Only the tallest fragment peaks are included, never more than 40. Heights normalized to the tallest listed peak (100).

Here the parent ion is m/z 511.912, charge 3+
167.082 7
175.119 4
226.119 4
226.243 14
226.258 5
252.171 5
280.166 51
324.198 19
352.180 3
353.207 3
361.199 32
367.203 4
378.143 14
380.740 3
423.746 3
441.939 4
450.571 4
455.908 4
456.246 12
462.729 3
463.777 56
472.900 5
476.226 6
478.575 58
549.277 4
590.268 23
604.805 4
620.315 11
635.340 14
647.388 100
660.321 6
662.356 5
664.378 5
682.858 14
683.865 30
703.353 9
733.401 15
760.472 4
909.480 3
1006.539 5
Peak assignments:
* 175.12 = y1 +R
* 361.20 = y2 +W
* 476.23 = y3 +D
* 590.27 = y4 +N
* 703.35 = y5 +L
* 352.18 = y5^2
* 635.34 = y10^2
* 683.87 = y11^2 +P
* 456.25 = y11^3
* 167.08 = b2-98
* 620.32 = b6-98
* 733.40 = b7-98
* 367.20 = b7-98^2
* 423.75 = b8-98^2
* 664.38 = int PARPEI
Interpretation: S(ph)PARPEILNDWR
Reliability: almost certain
Modifications: phosphorylation on S1
Matched intensity: 31%
Cleavages seen: 7 of 11
Observed mass: 1532.714 Da

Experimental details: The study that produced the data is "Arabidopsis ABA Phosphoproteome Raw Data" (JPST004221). The sample was obtained from Arabidopsis thaliana. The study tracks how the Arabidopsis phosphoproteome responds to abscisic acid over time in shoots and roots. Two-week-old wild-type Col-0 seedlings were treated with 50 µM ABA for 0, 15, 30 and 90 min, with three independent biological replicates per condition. Phosphopeptides enriched by HAMMOC (hydroxy acid-modified metal oxide chromatography); label-free quantification by data-dependent acquisition on a Q Exactive. Cleaved with trypsin. Instrument: Q Exactive (fragmentation by HCD).